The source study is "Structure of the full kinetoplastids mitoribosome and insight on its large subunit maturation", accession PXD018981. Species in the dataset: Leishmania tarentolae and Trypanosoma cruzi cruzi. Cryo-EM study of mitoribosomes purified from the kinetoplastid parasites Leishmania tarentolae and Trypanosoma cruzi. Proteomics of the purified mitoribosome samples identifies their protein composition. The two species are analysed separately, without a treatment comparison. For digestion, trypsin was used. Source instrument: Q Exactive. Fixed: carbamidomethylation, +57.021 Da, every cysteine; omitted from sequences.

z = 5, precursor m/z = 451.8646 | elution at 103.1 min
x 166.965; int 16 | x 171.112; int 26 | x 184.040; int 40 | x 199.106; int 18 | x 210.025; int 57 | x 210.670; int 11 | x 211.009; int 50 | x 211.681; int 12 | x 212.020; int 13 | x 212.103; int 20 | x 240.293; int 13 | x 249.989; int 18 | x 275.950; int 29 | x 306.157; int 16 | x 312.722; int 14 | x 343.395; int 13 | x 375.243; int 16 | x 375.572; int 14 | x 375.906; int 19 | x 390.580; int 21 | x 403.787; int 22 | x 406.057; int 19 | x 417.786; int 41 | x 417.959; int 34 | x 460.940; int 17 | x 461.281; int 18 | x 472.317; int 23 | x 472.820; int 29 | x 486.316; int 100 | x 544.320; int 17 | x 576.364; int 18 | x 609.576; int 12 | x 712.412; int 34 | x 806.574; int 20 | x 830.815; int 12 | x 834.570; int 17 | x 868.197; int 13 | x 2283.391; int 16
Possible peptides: {"RRVIVPIHPTPNYPAHFIK": "fairly high"}
Chemical formula: C107H167N31O23; Theoretical neutral mass: 2254.2851 Da; Error: +0.7 ppm; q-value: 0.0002
Annotation: 486.316 [b8 2+], 417.786 [b7 2+], 712.412 [y6], 390.580 [b10 3+], 806.574 [a7], 576.364 [b10-H2O 2+], 834.570 [b7], 544.320 [y4], 460.940 [b12 3+], 306.157 [internal PAH], 312.722 [b5 2+]